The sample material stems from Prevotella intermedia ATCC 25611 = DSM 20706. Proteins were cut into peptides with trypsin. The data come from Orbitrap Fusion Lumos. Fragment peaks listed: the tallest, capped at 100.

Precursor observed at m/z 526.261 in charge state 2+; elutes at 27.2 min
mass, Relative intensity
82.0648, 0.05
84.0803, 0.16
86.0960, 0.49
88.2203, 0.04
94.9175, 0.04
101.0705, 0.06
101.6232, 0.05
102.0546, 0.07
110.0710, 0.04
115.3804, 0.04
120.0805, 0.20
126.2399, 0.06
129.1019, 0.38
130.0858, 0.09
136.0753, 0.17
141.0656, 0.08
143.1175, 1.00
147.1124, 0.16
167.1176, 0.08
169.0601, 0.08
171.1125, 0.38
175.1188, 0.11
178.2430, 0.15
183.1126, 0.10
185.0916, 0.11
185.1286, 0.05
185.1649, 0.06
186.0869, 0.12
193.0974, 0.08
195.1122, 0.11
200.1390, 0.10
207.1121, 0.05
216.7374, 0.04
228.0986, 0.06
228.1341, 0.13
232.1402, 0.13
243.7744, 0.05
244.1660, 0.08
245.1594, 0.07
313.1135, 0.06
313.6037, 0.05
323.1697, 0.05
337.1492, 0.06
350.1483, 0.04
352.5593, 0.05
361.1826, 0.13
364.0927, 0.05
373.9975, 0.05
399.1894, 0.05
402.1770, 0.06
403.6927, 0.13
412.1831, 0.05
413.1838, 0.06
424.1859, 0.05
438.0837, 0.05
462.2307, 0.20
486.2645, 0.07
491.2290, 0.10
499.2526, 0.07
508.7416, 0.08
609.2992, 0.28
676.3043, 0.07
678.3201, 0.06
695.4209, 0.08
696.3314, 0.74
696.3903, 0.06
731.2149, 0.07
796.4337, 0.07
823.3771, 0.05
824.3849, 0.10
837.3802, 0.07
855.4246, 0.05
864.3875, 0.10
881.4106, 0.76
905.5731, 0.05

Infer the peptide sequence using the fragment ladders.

Since the precursor at m/z 526.261 has charge 2+, its neutral mass is 1050.507 Da.

With water plus a proton (19.018) as the starting point, the y ladder from the C-terminus reads:
y1 175.1188: +156.1010 = R
y2 232.1402: +57.0214 = G
y3 361.1826: +129.0424 = E
y4 462.2307: +101.0481 = T
y5 609.2992: +147.0685 = F
y6 696.3314: +87.0322 = S
y7 824.3849: +128.0535 = Q
y8 881.4106: +57.0257 = G
Last y ion to whole peptide (MH+): 170.10 = a gap consistent with A + V, or G + L/I

b ladder, starting at 1.007 for a proton, read from the N-terminus:
b2 171.1125: +170.1052 = a gap consistent with A + V, or G + L/I
b3 228.1341: +57.0216 = G

Result: (170.1052 Da)GQSFTEGR, incomplete where a mass is shown.

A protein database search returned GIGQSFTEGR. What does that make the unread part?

Gap 170.1052 -> GI (170.106)
Calculated mass 1050.509 Da; observed 1050.507 Da.

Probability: 99%
Fragment matches: 86.0960 -> L/I immonium; 101.0705 -> Q immonium; 102.0546 -> E immonium; 120.0805 -> F immonium; 143.1175 -> a2; 171.1125 -> b2; 175.1188 -> y1; 186.0869 -> int(GQ); 200.1390 -> a3; 228.1341 -> b3; 232.1402 -> y2; 361.1826 -> y3; 403.6927 -> y7-H2O^2; 462.2307 -> y4; 609.2992 -> y5; 678.3201 -> y6-H2O; 696.3314 -> y6; 824.3849 -> y7; 864.3875 -> y8-NH3; 881.4106 -> y8